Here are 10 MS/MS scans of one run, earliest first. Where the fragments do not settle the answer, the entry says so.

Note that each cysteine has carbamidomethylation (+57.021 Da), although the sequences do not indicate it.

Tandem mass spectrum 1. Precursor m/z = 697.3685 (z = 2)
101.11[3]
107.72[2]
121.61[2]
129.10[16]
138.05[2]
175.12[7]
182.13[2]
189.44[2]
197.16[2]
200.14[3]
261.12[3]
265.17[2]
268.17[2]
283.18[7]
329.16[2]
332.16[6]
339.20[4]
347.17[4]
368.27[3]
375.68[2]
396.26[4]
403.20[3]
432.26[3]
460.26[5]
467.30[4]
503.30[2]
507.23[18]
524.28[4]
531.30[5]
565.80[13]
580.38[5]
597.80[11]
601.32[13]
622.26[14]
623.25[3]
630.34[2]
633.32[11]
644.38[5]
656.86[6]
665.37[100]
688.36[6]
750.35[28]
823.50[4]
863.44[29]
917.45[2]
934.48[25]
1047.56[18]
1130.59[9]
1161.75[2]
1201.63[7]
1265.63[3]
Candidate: not identified

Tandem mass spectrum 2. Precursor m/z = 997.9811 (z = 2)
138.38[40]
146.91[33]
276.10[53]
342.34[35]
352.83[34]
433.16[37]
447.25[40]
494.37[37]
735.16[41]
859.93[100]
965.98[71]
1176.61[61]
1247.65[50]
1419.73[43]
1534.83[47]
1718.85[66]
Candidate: GAM[+15.9949]PSDTAAGSSSAAGLVDKGK via the M+1 peak - low
Matched peaks:
138.38[40] ?
146.91[33] ?
276.10[53] b3
342.34[35] ?
352.83[34] ?
433.16[37] ?
447.25[40] y4
494.37[37] ?
735.16[41] ?
859.93[100] y19 2+
965.98[71] ?
1176.61[61] y13
1247.65[50] y14
1419.73[43] y16
1534.83[47] ?
1718.85[66] y19

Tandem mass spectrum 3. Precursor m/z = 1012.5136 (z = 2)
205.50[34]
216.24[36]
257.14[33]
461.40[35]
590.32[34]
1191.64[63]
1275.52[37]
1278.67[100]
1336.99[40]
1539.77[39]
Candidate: FSSYFLSTEGSSLKLNSR via the M+1 peak - low
Matched peaks:
205.50[34] ?
216.24[36] ?
257.14[33] ?
461.40[35] ?
590.32[34] ?
1191.64[63] y11
1275.52[37] ?
1278.67[100] y12
1336.99[40] ?
1539.77[39] ?

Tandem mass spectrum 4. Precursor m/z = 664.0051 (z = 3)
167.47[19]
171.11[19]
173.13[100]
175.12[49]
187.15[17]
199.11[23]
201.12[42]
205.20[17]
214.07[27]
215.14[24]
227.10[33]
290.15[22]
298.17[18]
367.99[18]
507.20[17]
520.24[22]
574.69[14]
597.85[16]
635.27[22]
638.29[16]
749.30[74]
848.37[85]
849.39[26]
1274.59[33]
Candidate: no peptide assigned

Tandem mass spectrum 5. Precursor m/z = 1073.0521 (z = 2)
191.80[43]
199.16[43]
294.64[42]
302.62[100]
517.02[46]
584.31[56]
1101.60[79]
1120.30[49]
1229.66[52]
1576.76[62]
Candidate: WNPAVFAEQGYVVVTPNPR via the M+1 peak - low
Matched peaks:
191.80[43] ?
199.16[43] ?
294.64[42] ?
302.62[100] ?
517.02[46] ?
584.31[56] y5
1101.60[79] y10
1120.30[49] ?
1229.66[52] y11
1576.76[62] ?

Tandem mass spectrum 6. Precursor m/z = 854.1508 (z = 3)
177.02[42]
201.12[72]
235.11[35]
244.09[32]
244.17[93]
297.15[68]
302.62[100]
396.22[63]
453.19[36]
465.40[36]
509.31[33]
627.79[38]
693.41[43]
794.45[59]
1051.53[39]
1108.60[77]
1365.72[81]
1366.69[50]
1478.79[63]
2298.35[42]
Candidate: LGTTVTPAQVILAWSQVGGHSVIPK via the M+1 peak - low
Matched peaks:
177.02[42] ?
201.12[72] ?
235.11[35] ?
244.09[32] ?
244.17[93] y2
297.15[68] int PAQ
302.62[100] ?
396.22[63] int PAQV
453.19[36] ?
465.40[36] ?
509.31[33] int PAQVI
627.79[38] ?
693.41[43] ?
794.45[59] y8
1051.53[39] ?
1108.60[77] y11
1365.72[81] y13
1366.69[50] ?
1478.79[63] y14
2298.35[42] ?

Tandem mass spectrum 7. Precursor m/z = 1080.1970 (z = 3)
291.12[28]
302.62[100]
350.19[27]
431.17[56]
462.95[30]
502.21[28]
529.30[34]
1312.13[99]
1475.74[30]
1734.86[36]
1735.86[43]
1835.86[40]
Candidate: DLSDIAPSGGLFTQTPMANSELFEQIRDGK via the M+1 peak - low
Matched peaks:
291.12[28] ?
302.62[100] ?
350.19[27] y6-NH3 2+
431.17[56] b4
462.95[30] ?
502.21[28] ?
529.30[34] ?
1312.13[99] y24 2+
1475.74[30] ?
1734.86[36] y15
1735.86[43] y15 M+1
1835.86[40] y16

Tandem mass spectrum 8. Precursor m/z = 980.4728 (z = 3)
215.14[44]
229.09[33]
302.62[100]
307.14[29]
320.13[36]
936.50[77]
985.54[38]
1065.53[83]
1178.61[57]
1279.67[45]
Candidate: IWTSDASNPGQWTSQTLEFDTVLWR via the M+1 peak - low
Matched peaks:
215.14[44] ?
229.09[33] ?
302.62[100] ?
307.14[29] ?
320.13[36] ?
936.50[77] y7
985.54[38] ?
1065.53[83] y8
1178.61[57] y9
1279.67[45] y10

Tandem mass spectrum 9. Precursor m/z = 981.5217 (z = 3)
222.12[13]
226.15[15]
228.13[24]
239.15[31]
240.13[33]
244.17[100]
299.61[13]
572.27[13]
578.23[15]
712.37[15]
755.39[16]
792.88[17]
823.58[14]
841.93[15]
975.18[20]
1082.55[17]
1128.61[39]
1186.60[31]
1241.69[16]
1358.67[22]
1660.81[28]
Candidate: QKIETELEKVCQDVLDVLDESLIPK via the M+1 peak - low
Matched peaks:
222.12[13] ?
226.15[15] y2-H2O
228.13[24] ?
239.15[31] b2-H2O
240.13[33] b2-NH3
244.17[100] y2
299.61[13] ?
572.27[13] ?
578.23[15] ?
712.37[15] ?
755.39[16] ?
792.88[17] b13-NH3 2+
823.58[14] ?
841.93[15] b14-H2O 2+
975.18[20] prec-H2O 3+
1082.55[17] ?
1128.61[39] y10
1186.60[31] ?
1241.69[16] y11
1358.67[22] b11
1660.81[28] ?

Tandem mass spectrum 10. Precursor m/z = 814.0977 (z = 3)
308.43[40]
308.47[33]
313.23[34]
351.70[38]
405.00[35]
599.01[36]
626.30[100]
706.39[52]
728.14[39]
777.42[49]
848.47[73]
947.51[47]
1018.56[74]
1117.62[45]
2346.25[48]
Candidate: LGLAGDFQYTNAAVAVAAAAEFLR via the M+1 peak - high
Matched peaks:
308.43[40] ?
308.47[33] ?
313.23[34] ?
351.70[38] ?
405.00[35] ?
599.01[36] ?
626.30[100] ?
706.39[52] y6
728.14[39] ?
777.42[49] y7
848.47[73] y8
947.51[47] y9
1018.56[74] y10
1117.62[45] y11
2346.25[48] ?

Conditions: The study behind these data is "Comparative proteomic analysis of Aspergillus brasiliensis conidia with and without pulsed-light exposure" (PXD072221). The origin of the sample is Aspergillus brasiliensis CBS 101740. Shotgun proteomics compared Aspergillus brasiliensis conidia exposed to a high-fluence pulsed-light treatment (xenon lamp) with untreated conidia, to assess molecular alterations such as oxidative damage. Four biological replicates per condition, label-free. Proteins briefly migrated in SDS-PAGE, excised as a single band, cysteines alkylated, trypsin digested; label-free LC-MS/MS on a Q Exactive HF. The sample: strain: CBS 101740; material: conidia; treatment: pulsed light; dose: 1.24 J/cm2. The digesting enzyme was trypsin. The instrument in this experiment was Q Exactive HF.